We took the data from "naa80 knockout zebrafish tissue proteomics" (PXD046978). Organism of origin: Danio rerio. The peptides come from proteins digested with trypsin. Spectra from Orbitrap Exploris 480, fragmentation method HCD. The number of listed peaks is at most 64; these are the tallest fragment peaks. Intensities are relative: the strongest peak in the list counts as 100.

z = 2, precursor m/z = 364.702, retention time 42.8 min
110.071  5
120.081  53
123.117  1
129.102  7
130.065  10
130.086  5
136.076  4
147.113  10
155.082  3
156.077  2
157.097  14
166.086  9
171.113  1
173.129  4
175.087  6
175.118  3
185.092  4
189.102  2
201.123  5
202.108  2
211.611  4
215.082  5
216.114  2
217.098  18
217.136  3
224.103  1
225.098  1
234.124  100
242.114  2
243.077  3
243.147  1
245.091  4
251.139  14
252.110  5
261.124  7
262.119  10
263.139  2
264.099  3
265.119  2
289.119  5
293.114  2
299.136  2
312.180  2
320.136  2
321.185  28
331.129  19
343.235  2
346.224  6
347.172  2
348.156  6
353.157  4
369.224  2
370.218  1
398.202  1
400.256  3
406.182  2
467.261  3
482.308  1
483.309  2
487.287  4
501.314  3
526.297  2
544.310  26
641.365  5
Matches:
1. SPGSGPVK [secure, 99%]
Formula: C31H53N9O11
Theoretical neutral mass: 727.3865 Da
Backbone bonds with an ion: 6 of 7
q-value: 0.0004
Order taken from the database: P6-V7
Peak annotations: 129.102 is y1-H2O | 130.086 is y1-NH3 | 147.113 is y1 | 157.097 is a2 | 185.092 is b2 | 224.103 is b3-H2O | 242.114 is b3 | 299.136 is int. PGSG | 312.180 is y7-H2O^2 | 321.185 is y7^2 | 343.235 is y3 | 400.256 is y4 | 487.287 is y5 | 526.297 is y6-H2O | 544.310 is y6 | 641.365 is y7